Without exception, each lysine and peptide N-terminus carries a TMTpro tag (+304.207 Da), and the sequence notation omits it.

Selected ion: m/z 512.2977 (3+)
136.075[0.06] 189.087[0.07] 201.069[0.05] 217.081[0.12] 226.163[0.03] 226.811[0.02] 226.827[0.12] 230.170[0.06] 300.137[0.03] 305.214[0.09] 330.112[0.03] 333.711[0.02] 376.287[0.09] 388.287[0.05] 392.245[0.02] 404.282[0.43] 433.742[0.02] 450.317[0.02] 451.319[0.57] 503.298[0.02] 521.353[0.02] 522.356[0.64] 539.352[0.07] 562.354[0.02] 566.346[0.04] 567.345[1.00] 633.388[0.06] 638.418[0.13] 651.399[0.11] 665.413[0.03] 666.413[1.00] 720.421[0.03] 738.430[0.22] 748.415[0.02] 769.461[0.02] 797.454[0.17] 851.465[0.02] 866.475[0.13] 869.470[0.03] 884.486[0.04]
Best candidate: VYVMSEAK, near certain, 99%
PTMs: only the fixed ones | Chemical formula: C57[13C]14H117N11[15N]4O19S | Mass error: -0.6 ppm | Matched intensity: 90% | Cleavages seen: 7 of 7 | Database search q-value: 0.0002 | Precursor neutral mass: 1533.871 Da
Fragment assignments: y1 at 451.319 | y1++ at 226.163 | y2 at 522.356 | y3 at 651.399 | y4 at 738.430 | y5 at 869.470 | b1 at 404.282 | b2 at 567.345 | b3 at 666.413 | b4 at 797.454 | b5 at 884.486 | y3-H2O at 633.388 | y4-H2O at 720.421 | y5-H2O at 851.465 | b5-H2O at 866.475 | a1 at 376.287 | a2 at 539.352 | a3 at 638.418 | a4 at 769.461 | int SE-CO at 189.087 | int SE at 217.081 | immonium Y at 136.075 | whole tag at 305.214

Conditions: Proteins were cut into peptides with trypsin. MS/MS acquired on Orbitrap Fusion Lumos.